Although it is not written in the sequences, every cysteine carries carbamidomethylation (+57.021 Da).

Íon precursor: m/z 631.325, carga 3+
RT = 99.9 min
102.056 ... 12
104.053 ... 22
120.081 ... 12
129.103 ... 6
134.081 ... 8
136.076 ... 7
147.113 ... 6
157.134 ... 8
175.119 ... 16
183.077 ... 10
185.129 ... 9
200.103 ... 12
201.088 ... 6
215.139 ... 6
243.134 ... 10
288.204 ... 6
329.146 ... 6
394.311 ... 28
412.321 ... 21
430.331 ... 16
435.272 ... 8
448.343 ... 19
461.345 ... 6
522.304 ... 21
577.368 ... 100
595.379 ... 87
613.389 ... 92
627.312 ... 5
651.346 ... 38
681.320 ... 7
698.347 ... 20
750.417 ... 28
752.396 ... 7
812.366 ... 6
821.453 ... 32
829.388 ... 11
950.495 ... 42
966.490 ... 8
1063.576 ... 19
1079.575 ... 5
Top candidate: AQEALNAMIEAVESFLR - 99%
Mods: none; Formula: C82H134N22O27S; Calculated mass: 1890.9509 Da; Intensity explained: 47%; Backbone bonds with an ion: 13 of 16; Taxon: Homo sapiens; Observed mass: 1890.953 Da
Explained peaks: 175.119 y1, 288.204 y2, 435.272 y3, 522.304 y4, 651.346 y5, 750.417 y6, 821.453 y7, 950.495 y8, 1063.576 y9, 200.103 b2, 329.146 b3, 627.312 b6, 698.347 b7, 829.388 b8, 183.077 b2-NH3, 681.320 b7-NH3, 812.366 b8-NH3, 157.134 int. AL-CO, 185.129 int. AL, 201.088 int. EA, 215.139 int. IE-CO, 243.134 int. IE, 102.056 imm E, 104.053 imm M, 120.081 imm F

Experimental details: Species sampled: Homo sapiens. Sample details: material: saliva; clinical group: healthy; fraction: 6. Protease: trypsin. Fragmentation type: HCD.